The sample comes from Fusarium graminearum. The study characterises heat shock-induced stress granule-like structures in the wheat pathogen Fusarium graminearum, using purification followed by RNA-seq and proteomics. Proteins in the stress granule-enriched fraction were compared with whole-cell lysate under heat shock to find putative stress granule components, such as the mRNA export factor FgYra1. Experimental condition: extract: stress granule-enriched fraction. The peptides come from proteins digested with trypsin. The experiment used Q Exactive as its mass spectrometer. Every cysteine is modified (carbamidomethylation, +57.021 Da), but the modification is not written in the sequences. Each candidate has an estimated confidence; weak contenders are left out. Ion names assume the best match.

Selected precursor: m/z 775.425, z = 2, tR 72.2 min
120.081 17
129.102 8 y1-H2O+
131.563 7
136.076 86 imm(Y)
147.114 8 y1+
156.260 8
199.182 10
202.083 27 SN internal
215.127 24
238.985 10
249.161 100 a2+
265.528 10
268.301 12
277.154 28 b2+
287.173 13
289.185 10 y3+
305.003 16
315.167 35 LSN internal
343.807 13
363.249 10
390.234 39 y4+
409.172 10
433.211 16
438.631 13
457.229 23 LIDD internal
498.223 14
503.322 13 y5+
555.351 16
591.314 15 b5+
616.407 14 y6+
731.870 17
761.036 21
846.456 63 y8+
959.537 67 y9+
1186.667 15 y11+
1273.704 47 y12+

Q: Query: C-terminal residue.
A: K, that is, lysine.

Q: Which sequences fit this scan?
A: YLSNLIDDLITAAK
Conf.: 99%

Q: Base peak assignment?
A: m/z: 249.161 | Ion: a2+ | Description: the first 2 residues (YL), charge 1+, minus CO

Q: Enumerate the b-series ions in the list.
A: b2 and b5.